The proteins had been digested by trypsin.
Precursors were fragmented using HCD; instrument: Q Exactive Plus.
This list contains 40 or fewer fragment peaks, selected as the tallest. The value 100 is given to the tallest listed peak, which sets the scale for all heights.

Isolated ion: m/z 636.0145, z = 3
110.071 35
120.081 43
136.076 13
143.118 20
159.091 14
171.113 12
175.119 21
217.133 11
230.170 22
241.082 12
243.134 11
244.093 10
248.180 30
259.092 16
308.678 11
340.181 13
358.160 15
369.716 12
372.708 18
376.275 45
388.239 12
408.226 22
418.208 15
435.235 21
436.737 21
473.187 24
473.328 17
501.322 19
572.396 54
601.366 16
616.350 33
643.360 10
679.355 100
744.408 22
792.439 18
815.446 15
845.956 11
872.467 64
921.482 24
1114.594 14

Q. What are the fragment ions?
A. 175.119 = y1 +R, 435.235 = y3 +PY, 679.355 = y5 +PF, 340.181 = y5(2+), 792.439 = y6 +I, 921.482 = y7 +E, 388.239 = b2 +[TMT6plex]-SA, 501.322 = b3 +L, 616.350 = b4 +D, 744.408 = b5 +Q, 815.446 = b6 +A, 872.467 = b7 +G, 1114.594 = b9 +IE, 418.208 = y3-NH3, 473.328 = a3, 143.118 = internal GI-CO, 171.113 = internal GI, 243.134 = internal IE, 244.093 = internal DQ, 120.081 = Imm-F, 136.076 = Imm-Y, 230.170 = intact tag

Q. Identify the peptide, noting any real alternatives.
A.
* [TMT6plex]-SALDQAGIEIPFPYR (prob. 99%)

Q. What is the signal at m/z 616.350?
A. What appears at m/z 616.350 is b4, namely the first 4 residues (SALD), charge 1+.

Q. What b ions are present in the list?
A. b2, b3, b4, b5, b6, b7 and b9.

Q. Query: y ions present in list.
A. y1, y3, y5, y6 and y7.

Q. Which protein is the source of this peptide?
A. Mechanosensitive ion channel family protein (E8L03_16905, A0ABX6NIT8), residues 265 to 279 (not unique: other genes encoding it, 1).